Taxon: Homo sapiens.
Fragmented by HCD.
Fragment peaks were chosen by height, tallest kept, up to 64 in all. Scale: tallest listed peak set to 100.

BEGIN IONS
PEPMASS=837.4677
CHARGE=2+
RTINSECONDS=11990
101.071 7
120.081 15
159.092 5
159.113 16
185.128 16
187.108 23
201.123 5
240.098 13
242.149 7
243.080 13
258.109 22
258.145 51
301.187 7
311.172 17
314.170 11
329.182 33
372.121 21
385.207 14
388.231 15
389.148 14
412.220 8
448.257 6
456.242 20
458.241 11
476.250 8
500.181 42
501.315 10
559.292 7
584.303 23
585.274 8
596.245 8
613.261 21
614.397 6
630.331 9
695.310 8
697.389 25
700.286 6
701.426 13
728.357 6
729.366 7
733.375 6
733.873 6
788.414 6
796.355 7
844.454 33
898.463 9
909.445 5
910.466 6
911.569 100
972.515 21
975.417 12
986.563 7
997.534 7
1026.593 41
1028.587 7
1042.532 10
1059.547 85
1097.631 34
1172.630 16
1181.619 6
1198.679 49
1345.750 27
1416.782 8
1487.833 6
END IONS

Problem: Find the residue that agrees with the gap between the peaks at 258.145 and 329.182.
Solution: The interval measures 71.037 and matches alanine (A), residue mass 71.037.

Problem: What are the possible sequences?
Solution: SVAAFTADPLSLLRNV - almost certain

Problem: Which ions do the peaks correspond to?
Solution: F immonium 120.081; a2 159.113; b2 187.108; int LS 201.123; int VAA 242.149; b3 258.145; a4 301.187; b4-H2O 311.172; b4 329.182; y3 388.231; a5 448.257; b5-H2O 458.241; b5 476.250; y4 501.315; b6-H2O 559.292; y5 614.397; b7-H2O 630.331; y6 701.426; y8 911.569; y9 1026.593; y10 1097.631; y11 1198.679; y12 1345.750; y13 1416.782; y14 1487.833

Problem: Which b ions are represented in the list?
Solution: b2, b3, b4 and b5.

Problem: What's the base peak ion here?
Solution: Assignment for m/z 911.569: y8, i.e. the last 8 residues (PLSLLRNV), charge 1+.

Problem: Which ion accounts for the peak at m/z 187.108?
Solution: You are looking at b2 at m/z 187.108, which corresponds to the first 2 residues (SV), charge 1+.

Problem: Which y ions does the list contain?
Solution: y3, y4, y5, y6, y8, y9, y10, y11, y12, y13 and y14.